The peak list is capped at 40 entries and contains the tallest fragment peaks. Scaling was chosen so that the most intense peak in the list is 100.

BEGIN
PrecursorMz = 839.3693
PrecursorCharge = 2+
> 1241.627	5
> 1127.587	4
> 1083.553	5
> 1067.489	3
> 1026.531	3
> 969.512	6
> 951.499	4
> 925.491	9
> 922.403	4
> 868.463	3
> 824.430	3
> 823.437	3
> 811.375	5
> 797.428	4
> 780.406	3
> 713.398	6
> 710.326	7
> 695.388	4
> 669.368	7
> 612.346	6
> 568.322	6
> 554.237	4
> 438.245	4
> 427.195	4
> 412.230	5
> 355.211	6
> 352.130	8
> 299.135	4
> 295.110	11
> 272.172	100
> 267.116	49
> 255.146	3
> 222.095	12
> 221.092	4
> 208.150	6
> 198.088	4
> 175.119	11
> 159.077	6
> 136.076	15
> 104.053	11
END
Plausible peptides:
1) MYGTGTGAQTGVTT(ph)PR: high, 98%
Mods: phosphorylation on T14 | Monoisotopic mass: 1676.7229 Da | Precursor error: +0.7 ppm | Bond coverage: 8 of 15 | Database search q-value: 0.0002 | From protein: Fatty acid synthase subunit beta (cel-2, V5IMJ4) | Species: Neurospora crassa | Precursor neutral mass: 1676.724 Da | Stretches of unproven order: M1-Y2, T4-T6, G7-Q9, G11-V12, T13-T14
Annotation: [(104.053, "Imm-M"), (136.076, "Imm-Y"), (159.077, "GT internal"), (175.119, "y1"), (221.092, "YG internal"), (255.146, "y2-17"), (267.116, "a2"), (272.172, "y2"), (295.110, "b2"), (352.130, "b3"), (355.211, "y3-98"), (554.237, "y4"), (612.346, "y6-98"), (710.326, "y6"), (713.398, "y7-98"), (811.375, "y7"), (922.403, "y8-17"), (969.512, "y10-98"), (1067.489, "y10"), (1127.587, "y12-98")]

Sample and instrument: Organism(s): Neurospora crassa. Sample conditions: strain: FGSC 2489; genotype: wild type; medium: Vogel's salts, pre-grown on 2% sucrose; treatment: D-galacturonic acid + L-rhamnose; dose: 1 mM each; time: 2 minute; extract: IMAC phosphopeptide enrichment. The sample was digested using trypsin. The instrument was Q Exactive.